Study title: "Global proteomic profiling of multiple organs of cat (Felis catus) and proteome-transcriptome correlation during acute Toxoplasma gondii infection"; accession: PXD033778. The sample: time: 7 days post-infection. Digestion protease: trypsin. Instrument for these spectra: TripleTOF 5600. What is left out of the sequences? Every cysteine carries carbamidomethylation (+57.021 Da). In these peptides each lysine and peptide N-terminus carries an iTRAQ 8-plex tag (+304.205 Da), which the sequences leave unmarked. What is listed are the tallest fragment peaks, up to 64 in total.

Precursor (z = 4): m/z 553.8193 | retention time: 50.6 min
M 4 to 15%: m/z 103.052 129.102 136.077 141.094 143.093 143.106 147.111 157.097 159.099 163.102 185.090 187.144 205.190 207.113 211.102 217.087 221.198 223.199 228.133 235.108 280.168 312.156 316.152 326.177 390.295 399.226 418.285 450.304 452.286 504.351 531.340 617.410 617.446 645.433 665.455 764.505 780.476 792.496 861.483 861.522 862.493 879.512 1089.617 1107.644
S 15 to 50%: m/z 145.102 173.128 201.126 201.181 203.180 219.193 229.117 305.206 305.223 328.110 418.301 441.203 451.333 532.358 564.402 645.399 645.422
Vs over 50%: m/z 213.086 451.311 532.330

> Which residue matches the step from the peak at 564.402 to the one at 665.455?
The interval measures 101.053 and matches threonine (T), residue mass 101.048.

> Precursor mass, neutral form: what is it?
Computed: 2211.248 Da. Method: (m/z − 1.00728) × 4.

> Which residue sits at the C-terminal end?
K, that is, lysine.

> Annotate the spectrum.
  451.31 y1 +K
  564.40 y2 +L
  665.46 y3 +T
  780.48 y4 +D
  418.30 b1 +L
  532.33 b2 +N
  645.42 b3 +L
  792.50 b4 +F
  879.51 b5 +S
  1107.64 b7 +LD
  861.52 b5-H2O
  862.49 b5-NH3
  1089.62 b7-H2O
  390.30 a1
  504.35 a2
  316.15 int. SLD

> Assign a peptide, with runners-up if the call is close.
LNLFSLDPDIDTLK
Reliability: 99%